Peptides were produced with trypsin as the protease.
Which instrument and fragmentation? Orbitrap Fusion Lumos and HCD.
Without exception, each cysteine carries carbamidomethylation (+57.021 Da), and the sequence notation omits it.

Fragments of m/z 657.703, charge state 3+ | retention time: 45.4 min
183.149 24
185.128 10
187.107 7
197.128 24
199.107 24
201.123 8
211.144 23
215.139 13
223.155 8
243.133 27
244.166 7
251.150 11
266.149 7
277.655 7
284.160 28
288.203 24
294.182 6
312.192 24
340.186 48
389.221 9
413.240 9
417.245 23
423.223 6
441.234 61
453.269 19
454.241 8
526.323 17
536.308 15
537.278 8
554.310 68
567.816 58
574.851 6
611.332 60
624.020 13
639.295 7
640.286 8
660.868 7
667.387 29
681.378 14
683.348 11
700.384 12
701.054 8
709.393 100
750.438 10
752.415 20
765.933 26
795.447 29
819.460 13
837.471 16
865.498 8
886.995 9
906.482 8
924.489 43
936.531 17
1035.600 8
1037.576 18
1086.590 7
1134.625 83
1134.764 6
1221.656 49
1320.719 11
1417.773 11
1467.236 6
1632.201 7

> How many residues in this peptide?
17 residues.

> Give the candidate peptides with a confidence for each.
* TPLELPVSPLEQIHEIR (0.99)

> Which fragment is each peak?
183.149 (int(PL-CO)) | 187.107 (int(VS)) | 197.128 (int(PV)) | 199.107 (b2+) | 211.144 (int(PL)) | 215.139 (int(LE-CO)) | 223.155 (int(IH-CO)) | 243.133 (int(LE)) | 251.150 (int(IH)) | 266.149 (int(PVS-H2O)) | 277.655 (y4++) | 284.160 (int(PVS)) | 288.203 (y2+) | 294.182 (b3-H2O+) | 312.192 (b3+) | 340.186 (int(PLE)) | 389.221 (y6-H2O++) | 413.240 (a4+) | 417.245 (y3+) | 423.223 (b4-H2O+) | 441.234 (b4+) | 453.269 (int(PLEL)) | 536.308 (b5-H2O+) | 537.278 (y4-NH3+) | 567.816 (y9++) | 611.332 (y10++) | 624.020 (y16+++) | 660.868 (y11++) | 667.387 (y5+) | 700.384 (y12-H2O++) | 709.393 (y12++) | 750.438 (b7+) | 765.933 (y13++) | 795.447 (y6+) | 819.460 (b8-H2O+) | 837.471 (b8+) | 886.995 (y15++) | 906.482 (y7-H2O+) | 924.489 (y7+) | 1037.576 (y8+) | 1134.625 (y9+) | 1221.656 (y10+) | 1320.719 (y11+)
Apparently also in the isolation window: MGFNDQEIVALAGAHALGR [z=3] - 681.378 (y7+) | 752.415 (y8+) | 865.498 (y9+) | 936.531 (y10+) | 1035.600 (y11+)